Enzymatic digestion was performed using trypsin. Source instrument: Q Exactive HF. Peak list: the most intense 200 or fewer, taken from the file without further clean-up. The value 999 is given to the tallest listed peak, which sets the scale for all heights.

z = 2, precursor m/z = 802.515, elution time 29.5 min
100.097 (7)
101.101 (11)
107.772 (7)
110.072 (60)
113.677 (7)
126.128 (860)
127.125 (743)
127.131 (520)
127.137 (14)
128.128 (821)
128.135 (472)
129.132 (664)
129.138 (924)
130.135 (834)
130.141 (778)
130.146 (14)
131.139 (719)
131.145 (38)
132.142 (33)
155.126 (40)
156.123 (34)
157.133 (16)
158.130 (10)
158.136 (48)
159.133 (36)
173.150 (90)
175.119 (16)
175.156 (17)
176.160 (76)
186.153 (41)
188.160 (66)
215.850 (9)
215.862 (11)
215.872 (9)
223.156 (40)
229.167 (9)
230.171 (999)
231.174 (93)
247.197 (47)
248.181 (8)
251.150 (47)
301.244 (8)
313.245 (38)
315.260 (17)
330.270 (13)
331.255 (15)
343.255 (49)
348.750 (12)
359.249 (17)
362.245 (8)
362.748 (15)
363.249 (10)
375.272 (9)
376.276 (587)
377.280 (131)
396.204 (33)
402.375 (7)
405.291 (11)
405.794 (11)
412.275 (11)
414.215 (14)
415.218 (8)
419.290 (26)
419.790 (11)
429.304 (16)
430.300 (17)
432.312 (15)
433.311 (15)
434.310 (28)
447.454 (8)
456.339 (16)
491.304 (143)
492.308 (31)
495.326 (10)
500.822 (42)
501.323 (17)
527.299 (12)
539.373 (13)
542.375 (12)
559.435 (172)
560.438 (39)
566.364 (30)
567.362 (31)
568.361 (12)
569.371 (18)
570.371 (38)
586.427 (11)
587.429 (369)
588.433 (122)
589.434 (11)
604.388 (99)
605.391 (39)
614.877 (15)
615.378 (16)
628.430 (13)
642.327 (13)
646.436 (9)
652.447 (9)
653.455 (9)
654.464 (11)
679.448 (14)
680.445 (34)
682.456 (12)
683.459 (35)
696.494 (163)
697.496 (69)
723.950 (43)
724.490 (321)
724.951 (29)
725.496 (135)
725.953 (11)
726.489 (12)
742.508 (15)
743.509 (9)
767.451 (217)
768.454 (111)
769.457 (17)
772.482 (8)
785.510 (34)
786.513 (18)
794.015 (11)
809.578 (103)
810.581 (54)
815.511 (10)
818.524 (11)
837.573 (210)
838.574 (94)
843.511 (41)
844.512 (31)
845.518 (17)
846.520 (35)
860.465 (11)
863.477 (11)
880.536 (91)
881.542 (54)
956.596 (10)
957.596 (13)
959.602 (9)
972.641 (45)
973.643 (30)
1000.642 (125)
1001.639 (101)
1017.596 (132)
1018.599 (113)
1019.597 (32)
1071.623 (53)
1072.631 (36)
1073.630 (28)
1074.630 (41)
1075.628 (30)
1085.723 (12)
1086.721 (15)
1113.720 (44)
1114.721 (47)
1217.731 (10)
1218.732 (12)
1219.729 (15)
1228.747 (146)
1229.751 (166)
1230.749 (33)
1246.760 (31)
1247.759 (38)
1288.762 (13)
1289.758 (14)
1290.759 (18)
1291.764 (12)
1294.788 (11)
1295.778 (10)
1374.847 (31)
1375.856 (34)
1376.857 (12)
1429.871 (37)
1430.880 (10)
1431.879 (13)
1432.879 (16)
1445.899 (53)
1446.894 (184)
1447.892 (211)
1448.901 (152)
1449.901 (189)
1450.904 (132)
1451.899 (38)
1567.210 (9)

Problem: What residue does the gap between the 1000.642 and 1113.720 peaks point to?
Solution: They sit 113.078 apart, and that matches leucine or isoleucine (L/I) (residue mass 113.084).

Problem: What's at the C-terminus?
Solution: K (lysine).

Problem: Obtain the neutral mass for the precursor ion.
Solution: The m/z less the proton mass (1.00728), all multiplied by 2, is 1603.015 Da.

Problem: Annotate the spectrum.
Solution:
- 376.276: y_1 +K(+229.16)
- 491.304: y_2 +D
- 604.388: y_3 +I
- 767.451: y_4 +Y
- 880.536: y_5 +I
- 1017.596: y_6 +H
- 587.429: b_1 +(+229.16)-K(+229.16)
- 724.490: b_2 +H
- 837.573: b_3 +I
- 1000.642: b_4 +Y
- 500.822: b_4^2+
- 1113.720: b_5 +I
- 1228.747: b_6 +D
- 614.877: b_6^2+
- 359.249: y_1-NH3
- 559.435: a_1
- 696.494: a_2
- 809.578: a_3
- 972.641: a_4
- 1085.723: a_5
- 223.156: HI-CO internal
- 251.150: HI internal
- 414.215: HIY internal
- 527.299: HIYI internal
- 110.072: immonium H
- 230.171: whole tag
- 126.128: reporter ion
- 127.125: reporter ion
- 127.131: reporter ion
- 127.137: reporter ion
- 128.128: reporter ion
- 128.135: reporter ion
- 129.132: reporter ion
- 129.138: reporter ion
- 130.135: reporter ion
- 130.141: reporter ion
- 130.146: reporter ion
- 131.139: reporter ion
- 131.145: reporter ion
- 132.142: reporter ion isotope
- 231.174: whole tag isotope
- 377.280: y_1 isotope
- 415.218: HIY internal isotope
- 492.308: y_2 isotope
- 501.323: b_4^2+ isotope
- 560.438: a_1 isotope
- 588.433: b_1 isotope
- 589.434: b_1 2nd isotope
- 605.391: y_3 isotope
- 615.378: b_6^2+ isotope
- 697.496: a_2 isotope
- 725.496: b_2 isotope
- 768.454: y_4 isotope
- 769.457: y_4 2nd isotope
- 810.581: a_3 isotope
- 838.574: b_3 isotope
- 881.542: y_5 isotope
- 973.643: a_4 isotope
- 1001.639: b_4 isotope
- 1018.599: y_6 isotope
- 1019.597: y_6 2nd isotope
- 1086.721: a_5 isotope
- 1114.721: b_5 isotope
- 1229.751: b_6 isotope
- 1230.749: b_6 2nd isotope

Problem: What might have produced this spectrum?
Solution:
1. (+229.16)-K(+229.16)HIYIDK(+229.16) - confident